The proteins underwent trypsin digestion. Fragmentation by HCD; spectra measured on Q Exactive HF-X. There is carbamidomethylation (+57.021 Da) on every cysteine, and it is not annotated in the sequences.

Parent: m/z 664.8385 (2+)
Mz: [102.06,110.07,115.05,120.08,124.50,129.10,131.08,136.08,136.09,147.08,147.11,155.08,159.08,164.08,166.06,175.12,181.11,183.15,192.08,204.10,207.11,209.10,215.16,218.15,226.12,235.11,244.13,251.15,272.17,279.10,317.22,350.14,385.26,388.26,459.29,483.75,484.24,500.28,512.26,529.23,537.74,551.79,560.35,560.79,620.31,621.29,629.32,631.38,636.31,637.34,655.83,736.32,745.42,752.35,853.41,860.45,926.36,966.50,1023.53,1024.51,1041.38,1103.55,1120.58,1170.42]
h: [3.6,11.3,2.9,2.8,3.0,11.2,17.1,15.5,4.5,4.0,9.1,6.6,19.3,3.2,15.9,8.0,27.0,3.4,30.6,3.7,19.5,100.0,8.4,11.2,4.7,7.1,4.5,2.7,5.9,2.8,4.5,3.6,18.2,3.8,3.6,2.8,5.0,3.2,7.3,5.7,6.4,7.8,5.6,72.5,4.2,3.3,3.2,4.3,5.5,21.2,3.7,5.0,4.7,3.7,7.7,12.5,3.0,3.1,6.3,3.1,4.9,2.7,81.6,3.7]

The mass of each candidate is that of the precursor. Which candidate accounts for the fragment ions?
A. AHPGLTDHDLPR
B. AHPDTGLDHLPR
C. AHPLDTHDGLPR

Candidate A. Matched fragment ions of the b and y series: 14 for A, 10 for B and 9 for C.

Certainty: 99%
Assignments: 110.07 = imm H | 155.08 = int(PG) | 175.12 = y1 | 181.11 = a2 | 209.10 = b2 | 272.17 = y2 | 385.26 = y3 | 483.75 = y8²⁺ | 484.24 = int(PGLTD) | 500.28 = y4 | 512.26 = y9²⁺ | 551.79 = y10-H2O²⁺ | 560.79 = y10²⁺ | 620.31 = y5-NH3 | 629.32 = y11²⁺ | 637.34 = y5 | 655.83 = parent-H2O²⁺ | 853.41 = y7 | 966.50 = y8 | 1023.53 = y9 | 1103.55 = y10-NH3 | 1120.58 = y10